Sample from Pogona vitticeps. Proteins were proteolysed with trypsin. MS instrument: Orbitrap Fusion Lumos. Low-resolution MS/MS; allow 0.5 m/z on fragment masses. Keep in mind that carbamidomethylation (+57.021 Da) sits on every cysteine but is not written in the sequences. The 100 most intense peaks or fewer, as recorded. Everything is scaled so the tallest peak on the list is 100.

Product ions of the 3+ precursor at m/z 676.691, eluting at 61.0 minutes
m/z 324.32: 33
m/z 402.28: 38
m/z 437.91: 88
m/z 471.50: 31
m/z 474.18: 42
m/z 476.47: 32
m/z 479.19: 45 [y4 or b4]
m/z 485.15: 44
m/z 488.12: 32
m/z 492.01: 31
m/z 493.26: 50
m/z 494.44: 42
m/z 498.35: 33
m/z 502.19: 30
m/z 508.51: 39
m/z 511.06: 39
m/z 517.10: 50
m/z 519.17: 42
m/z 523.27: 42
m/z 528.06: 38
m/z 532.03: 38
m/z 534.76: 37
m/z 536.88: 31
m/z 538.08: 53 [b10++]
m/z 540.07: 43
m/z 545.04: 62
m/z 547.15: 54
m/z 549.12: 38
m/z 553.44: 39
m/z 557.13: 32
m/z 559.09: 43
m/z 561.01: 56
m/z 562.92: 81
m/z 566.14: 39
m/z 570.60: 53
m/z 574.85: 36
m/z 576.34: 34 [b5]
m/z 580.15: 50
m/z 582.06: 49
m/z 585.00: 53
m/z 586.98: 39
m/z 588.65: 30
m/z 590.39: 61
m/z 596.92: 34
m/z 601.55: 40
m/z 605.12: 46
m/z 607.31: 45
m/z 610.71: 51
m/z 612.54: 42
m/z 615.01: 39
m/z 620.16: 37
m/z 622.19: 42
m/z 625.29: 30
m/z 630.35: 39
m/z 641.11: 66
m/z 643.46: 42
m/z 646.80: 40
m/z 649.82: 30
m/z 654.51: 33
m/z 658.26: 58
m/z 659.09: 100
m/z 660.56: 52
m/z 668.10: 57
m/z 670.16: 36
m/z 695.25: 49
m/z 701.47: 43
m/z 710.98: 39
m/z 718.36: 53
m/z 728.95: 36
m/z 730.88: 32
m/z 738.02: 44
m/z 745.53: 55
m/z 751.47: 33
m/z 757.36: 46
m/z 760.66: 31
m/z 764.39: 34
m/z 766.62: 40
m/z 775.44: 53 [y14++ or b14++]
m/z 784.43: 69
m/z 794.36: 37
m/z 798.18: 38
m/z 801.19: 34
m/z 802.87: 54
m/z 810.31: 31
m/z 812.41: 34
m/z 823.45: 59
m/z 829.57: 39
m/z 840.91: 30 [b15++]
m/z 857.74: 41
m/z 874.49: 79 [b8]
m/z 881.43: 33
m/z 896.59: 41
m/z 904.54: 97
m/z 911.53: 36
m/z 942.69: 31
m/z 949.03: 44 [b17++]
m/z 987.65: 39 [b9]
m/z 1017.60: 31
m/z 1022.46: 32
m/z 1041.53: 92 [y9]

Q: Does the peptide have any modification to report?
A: No modification to report.

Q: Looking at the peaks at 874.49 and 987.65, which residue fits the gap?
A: The match is leucine or isoleucine (L/I): gap 113.16, residue mass 113.08.

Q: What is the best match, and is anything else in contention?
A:
1) KHVNPVQALSEFKAMESI | 0.98

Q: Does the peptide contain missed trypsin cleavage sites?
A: 2 found, after K1 and K13.

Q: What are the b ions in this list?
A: b5, b8, b9, b10, b15 and b17.

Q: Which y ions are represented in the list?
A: y9.

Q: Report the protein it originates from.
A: Catenin alpha-1 (CTNNA1, A0A6J0T515), residues 888 to 905.